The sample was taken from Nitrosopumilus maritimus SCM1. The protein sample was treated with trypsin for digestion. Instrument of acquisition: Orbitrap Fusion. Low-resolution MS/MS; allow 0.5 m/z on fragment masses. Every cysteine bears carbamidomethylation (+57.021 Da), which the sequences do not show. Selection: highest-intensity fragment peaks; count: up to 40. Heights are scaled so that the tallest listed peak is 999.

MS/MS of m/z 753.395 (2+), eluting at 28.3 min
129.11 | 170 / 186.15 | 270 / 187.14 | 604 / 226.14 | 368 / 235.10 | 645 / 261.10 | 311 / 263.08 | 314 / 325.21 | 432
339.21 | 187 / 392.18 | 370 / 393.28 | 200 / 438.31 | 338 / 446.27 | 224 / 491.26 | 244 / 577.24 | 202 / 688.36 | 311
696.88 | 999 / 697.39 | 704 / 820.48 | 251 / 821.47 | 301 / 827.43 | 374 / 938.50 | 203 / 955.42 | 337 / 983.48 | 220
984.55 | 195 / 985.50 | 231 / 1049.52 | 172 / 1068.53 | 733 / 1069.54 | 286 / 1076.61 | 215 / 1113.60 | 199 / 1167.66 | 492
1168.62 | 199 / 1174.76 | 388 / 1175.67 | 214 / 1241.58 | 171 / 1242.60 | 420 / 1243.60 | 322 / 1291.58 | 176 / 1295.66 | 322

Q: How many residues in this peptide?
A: Length: 13 residues.

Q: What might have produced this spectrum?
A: IPQVLQSYMGNQK, 99%

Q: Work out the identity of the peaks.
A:
446.27 → y4
577.24 → y5
827.43 → y7
955.42 → y8
1068.53 → y9
1167.66 → y10
1295.66 → y11
696.88 → y12^2
339.21 → b3
438.31 → b4
129.11 → y1-18
938.50 → y8-17
1069.54 → y9 13C
1168.62 → y10 13C

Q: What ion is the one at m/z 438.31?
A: The m/z 438.31 peak is b4, meaning the first 4 residues (IPQV), charge 1+.